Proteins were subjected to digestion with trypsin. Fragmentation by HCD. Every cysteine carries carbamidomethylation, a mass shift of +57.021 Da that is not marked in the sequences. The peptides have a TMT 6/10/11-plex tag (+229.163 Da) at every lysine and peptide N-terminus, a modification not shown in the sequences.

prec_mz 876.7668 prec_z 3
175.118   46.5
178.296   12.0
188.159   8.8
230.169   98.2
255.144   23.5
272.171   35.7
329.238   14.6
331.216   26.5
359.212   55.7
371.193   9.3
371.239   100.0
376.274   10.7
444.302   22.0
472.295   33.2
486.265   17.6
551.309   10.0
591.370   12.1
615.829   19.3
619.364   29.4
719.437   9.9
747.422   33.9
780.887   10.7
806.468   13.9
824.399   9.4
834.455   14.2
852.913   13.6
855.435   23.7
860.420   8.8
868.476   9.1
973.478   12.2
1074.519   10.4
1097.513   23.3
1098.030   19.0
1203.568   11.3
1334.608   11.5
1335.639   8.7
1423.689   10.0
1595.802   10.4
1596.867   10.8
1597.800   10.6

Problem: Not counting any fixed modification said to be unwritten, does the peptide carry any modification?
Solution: Yes. Modification list: oxidation on M6.

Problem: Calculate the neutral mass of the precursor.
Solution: 2627.279 Da, i.e. (m/z − 1.00728) × 3.

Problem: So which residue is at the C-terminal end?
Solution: Arginine, written R.

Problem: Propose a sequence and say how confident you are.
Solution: EIFQSM[+15.9949]SNTDEKEEDVPR [99%]

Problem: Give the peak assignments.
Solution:
175.118,y1
230.169,tag ion
255.144,y2-NH3
272.171,y2
331.216,a1
359.212,b1
371.239,y3
444.302,a2
472.295,b2
486.265,y4
551.309,y7 2+
591.370,a3
615.829,y8 2+
619.364,b3
747.422,b4
780.887,y11 2+
824.399,y12 2+
834.455,b5
855.435,parent-CH4SO 3+